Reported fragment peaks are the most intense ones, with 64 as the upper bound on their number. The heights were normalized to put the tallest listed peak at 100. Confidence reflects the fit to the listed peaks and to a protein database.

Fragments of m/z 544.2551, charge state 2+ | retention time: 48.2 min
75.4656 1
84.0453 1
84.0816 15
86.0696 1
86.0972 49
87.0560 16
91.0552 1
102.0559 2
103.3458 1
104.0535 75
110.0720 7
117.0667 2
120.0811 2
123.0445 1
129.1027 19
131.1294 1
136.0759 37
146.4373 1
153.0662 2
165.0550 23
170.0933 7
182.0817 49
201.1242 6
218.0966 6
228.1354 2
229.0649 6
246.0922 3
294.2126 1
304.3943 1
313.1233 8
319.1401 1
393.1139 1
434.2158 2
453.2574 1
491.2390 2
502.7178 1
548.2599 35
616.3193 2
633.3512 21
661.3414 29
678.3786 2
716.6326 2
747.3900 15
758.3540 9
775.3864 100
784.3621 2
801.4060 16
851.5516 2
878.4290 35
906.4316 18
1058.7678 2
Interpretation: RYNGGINMY (99%)
Modified residues: none | Matched intensity: 79% | Cleavages seen: 6 of 8 | Protein's organism: Homo sapiens | Order not fixed by the main ion series: R1-N3
Peak annotations: 182.0817 (y1+); 313.1233 (y2+); 434.2158 (b3+); 491.2390 (b4+); 548.2599 (b5+); 661.3414 (b6+); 775.3864 (b7+); 906.4316 (b8+); 758.3540 (b7-NH3+); 633.3512 (a6+); 747.3900 (a7+); 878.4290 (a8+); 218.0966 (int NM-CO); 228.1354 (int IN); 246.0922 (int NM); 86.0972 (imm L/I); 87.0560 (imm N); 104.0535 (imm M); 136.0759 (imm Y)

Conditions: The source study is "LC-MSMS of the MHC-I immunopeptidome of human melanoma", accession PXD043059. Species: Homo sapiens. Enzyme: none (no digestion step). The peptides were measured on orbitrap.